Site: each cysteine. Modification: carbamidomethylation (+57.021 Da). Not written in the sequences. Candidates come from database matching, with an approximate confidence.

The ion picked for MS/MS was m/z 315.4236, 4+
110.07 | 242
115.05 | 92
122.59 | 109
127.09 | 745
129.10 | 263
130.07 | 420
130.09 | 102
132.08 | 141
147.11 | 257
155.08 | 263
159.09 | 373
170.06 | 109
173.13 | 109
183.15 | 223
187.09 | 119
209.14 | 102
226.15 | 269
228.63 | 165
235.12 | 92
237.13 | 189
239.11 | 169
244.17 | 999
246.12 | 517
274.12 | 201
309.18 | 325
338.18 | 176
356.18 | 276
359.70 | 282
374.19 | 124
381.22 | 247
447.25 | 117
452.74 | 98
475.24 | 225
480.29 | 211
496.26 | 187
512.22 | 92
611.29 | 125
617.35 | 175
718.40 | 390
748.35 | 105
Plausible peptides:
- GPLSWTHVHPK (0.99)
PTMs: none; Chemical formula: C59H87N17O14; Calculated monoisotopic mass: 1257.6618 Da; Precursor mass error: +2.7 ppm; Matched intensity: 79%; Backbone bonds with an ion: 9 of 10; Organism: Homo sapiens; Neutral mass: 1257.665 Da; Order not shown by the fragments: G1-P2
Fragment ions:
147.11 y1 +K
244.17 y2 +P
122.59 y2++
381.22 y3 +H
480.29 y4 +V
617.35 y5 +H
309.18 y5++
718.40 y6 +T
359.70 y6++
452.74 y7++ +W
496.26 y8++ +S
155.08 b2 +GP
129.10 y1-H2O
130.09 y1-NH3
226.15 y2-H2O
127.09 a2
209.14 int(HV-CO)
235.12 int(HP)
237.13 int(HV)
239.11 int(TH)
246.12 int(SW-CO)
274.12 int(SW)
338.18 int(THV)
374.19 int(HVH)
475.24 int(THVH)
512.22 int(SWTH)
110.07 imm. H
159.09 imm. W

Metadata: Derived from Homo sapiens. Conditions of this sample: clinical group: histologically normal; time: adult; material: B cells; extract: basic reversed-phase peptide fractionation; method: basic reversed-phase fractionation, LTQ Orbitrap Elite; fraction: 20. Enzymatic digestion was performed using trypsin. Fragmentation technique: HCD.